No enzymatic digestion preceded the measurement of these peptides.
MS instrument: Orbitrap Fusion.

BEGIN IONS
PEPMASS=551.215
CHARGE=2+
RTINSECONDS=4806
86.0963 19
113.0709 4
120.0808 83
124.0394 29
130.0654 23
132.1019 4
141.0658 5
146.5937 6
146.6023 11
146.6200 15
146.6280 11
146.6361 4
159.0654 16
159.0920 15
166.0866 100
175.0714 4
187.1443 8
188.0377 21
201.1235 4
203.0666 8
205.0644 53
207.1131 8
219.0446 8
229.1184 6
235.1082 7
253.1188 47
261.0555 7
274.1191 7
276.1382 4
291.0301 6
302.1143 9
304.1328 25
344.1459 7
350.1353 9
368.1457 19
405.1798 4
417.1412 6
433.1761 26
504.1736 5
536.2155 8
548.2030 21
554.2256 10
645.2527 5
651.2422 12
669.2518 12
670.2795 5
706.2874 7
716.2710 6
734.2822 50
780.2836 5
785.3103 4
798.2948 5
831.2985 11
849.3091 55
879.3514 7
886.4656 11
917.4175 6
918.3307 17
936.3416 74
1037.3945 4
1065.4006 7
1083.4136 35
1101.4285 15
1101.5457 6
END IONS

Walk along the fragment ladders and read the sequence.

The neutral mass calculated from the precursor m/z 551.215 and charge 2+ is 1100.415 Da.

Beginning at water plus a proton (19.018), read the y ions from the C-terminus:
y1 166.0866: +147.0688 = F
y2 253.1188: +87.0322 = S
y3 368.1457: +115.0269 = D
y4 554.2256: +186.0799 = W
y5 669.2518: +115.0262 = D
y6 798.2948: +129.0430 = E
Last y ion to MH+: 303.13 = a gap that could be M(+15.99) + R

b-ion series, N-terminus onward, starting at 1.007 (a proton):
b2 205.0644: +204.0571 = a gap that could be C + T, or G + M(+15.99)
b3 304.1328: +99.0684 = V
b4 433.1761: +129.0433 = E
b5 548.2030: +115.0269 = D
b6 734.2822: +186.0792 = W
b7 849.3091: +115.0269 = D
b8 936.3416: +87.0325 = S
Going from the last b ion to the whole peptide (MH+ minus water): 147.07 = F

Together the steps give {204.0571}VEDWDSF, with each open stretch written as its mass.

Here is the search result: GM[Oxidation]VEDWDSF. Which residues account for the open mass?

GM[Oxidation] accounts for the 204.0571 gap (calc. 204.057).
Whole peptide: calculated 1100.412 Da, measured 1100.415.

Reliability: almost certain
Assigned peaks:
- y1, 166.0866
- y2, 253.1188
- y3, 368.1457
- y4, 554.2256
- y5, 669.2518
- y6, 798.2948
- b2, 205.0644
- b3, 304.1328
- b4, 433.1761
- b5, 548.2030
- b6, 734.2822
- b7, 849.3091
- b8, 936.3416
- y2-18, 235.1082
- y3-18, 350.1353
- y4-18, 536.2155
- y5-18, 651.2422
- y6-18, 780.2836
- y7-18, 879.3514
- b2-64, 141.0658
- b6-64, 670.2795
- b6-18, 716.2710
- b7-64, 785.3103
- b7-18, 831.2985
- b8-18, 918.3307
- a3, 276.1382
- a4, 405.1798
- a6, 706.2874
- int. DS-28, 175.0714
- int. VE-28, 201.1235
- int. DS, 203.0666
- int. VE, 229.1184
- int. DW-28, 274.1191
- int. DW, 302.1143
- int. VED, 344.1459
- int. DWD, 417.1412
- int. DWDS, 504.1736
- imm F, 120.0808
- imm W, 159.0920